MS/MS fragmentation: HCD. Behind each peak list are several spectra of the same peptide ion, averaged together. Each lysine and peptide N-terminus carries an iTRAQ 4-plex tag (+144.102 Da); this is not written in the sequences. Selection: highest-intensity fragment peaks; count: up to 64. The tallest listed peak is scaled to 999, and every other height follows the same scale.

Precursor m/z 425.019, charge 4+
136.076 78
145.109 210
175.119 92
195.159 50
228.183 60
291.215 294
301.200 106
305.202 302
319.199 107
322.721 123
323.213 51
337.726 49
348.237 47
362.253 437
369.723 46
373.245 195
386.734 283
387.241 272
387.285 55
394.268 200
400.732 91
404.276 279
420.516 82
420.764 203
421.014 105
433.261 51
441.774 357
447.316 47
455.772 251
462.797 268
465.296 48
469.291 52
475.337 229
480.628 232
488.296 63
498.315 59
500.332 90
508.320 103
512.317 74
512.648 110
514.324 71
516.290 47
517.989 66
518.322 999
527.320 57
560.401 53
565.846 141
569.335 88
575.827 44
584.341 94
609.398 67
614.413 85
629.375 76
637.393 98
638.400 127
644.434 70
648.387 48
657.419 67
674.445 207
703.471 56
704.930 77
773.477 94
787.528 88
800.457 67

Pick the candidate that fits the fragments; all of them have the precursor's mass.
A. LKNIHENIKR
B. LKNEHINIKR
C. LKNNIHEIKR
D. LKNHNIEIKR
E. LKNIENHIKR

B

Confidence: 99%
Ion assignments:
145.109,cleaved tag
175.119,y1
322.721,b3²⁺
337.726,y4²⁺
387.241,b4²⁺
394.268,y5²⁺
420.516,precursor-H2O⁴⁺
420.764,precursor-NH3⁴⁺
421.014,precursor-NH3⁴⁺ 13C
447.316,y2
455.772,b5²⁺
462.797,y6²⁺
480.628,y9³⁺
500.332,internal-NIK
508.320,b9³⁺
512.317,b6²⁺
516.290,internal-KNE
527.320,y7²⁺
560.401,y3
569.335,b7²⁺
575.827,y8-NH3²⁺
584.341,y8²⁺
644.434,b3
657.419,y4-NH3
674.445,y4
773.477,b4
787.528,y5